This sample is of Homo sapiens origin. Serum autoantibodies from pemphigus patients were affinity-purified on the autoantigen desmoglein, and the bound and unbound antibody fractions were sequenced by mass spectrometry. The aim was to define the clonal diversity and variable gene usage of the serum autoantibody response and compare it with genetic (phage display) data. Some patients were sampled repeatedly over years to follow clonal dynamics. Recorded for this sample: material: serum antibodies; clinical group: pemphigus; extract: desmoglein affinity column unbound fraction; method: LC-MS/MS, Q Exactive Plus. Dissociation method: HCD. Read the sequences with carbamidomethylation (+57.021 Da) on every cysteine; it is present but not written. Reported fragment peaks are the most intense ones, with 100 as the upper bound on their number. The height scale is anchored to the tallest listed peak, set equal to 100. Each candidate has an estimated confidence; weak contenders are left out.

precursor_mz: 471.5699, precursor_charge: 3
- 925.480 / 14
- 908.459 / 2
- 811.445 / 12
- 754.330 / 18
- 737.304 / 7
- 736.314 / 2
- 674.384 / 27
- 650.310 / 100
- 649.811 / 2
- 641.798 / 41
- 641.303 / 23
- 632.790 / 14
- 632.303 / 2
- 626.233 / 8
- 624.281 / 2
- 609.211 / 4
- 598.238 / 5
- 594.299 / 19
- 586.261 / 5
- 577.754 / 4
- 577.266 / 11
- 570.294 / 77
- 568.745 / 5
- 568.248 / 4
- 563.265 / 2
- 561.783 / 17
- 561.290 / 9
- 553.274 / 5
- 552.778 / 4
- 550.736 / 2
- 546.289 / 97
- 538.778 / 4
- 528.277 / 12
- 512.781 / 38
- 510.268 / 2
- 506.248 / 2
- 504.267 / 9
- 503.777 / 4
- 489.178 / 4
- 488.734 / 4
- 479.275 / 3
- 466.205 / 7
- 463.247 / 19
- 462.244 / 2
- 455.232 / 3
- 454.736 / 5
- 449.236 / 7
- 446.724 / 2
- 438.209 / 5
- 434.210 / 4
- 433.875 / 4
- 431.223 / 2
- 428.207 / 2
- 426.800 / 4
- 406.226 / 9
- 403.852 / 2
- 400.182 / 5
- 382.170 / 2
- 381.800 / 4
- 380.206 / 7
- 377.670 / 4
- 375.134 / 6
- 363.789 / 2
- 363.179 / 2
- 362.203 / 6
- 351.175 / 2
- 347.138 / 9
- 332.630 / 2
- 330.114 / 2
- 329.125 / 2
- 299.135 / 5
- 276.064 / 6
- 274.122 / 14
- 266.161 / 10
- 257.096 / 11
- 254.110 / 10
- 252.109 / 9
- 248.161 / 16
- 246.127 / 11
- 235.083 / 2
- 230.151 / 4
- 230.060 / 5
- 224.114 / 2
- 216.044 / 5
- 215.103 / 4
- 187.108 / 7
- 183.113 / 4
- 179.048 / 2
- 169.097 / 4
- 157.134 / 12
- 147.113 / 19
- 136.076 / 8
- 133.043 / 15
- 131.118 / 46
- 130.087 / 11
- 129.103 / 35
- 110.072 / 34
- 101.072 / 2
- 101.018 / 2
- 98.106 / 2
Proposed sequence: ICN(+0.98)VNHKPSNTK - 0.99
Modified residues: deamidation on N3; Calculated monoisotopic mass: 1411.6878 Da; Mass error: +0.1 ppm; Observed mass: 1411.688 Da
Fragment ions: {"147.113": "y1", "248.161": "y2", "362.203": "y3", "449.236": "y4", "546.289": "y5", "674.384": "y6", "811.445": "y7", "406.226": "y7(2+)", "925.480": "y8", "463.247": "y8(2+)", "512.781": "y9(2+)", "570.294": "y10(2+)", "650.310": "y11(2+)", "433.875": "y11(3+)", "274.122": "b2", "434.210": "b7(2+)", "129.103": "y1-18", "130.087": "y1-17", "230.151": "y2-18", "431.223": "y4-18", "528.277": "y5-18", "908.459": "y8-17", "454.736": "y8-17(2+)", "503.777": "y9-18(2+)", "504.267": "y9-17(2+)", "561.290": "y10-18(2+)", "561.783": "y10-17(2+)", "641.303": "y11-18(2+)", "641.798": "y11-17(2+)", "246.127": "a2", "187.108": "N(+0.98)V-28 internal", "215.103": "N(+0.98)V internal", "224.114": "NH-28 internal", "252.109": "NH internal", "266.161": "HK internal", "276.064": "CN(+0.98) internal", "299.135": "PSN internal", "351.175": "VNH internal", "375.134": "CN(+0.98)V internal", "380.206": "NHK internal", "400.182": "PSNT internal", "466.205": "N(+0.98)VNH internal", "479.275": "VNHK internal", "489.178": "CN(+0.98)VN internal", "110.072": "immonium H", "133.043": "immonium C(cam)"}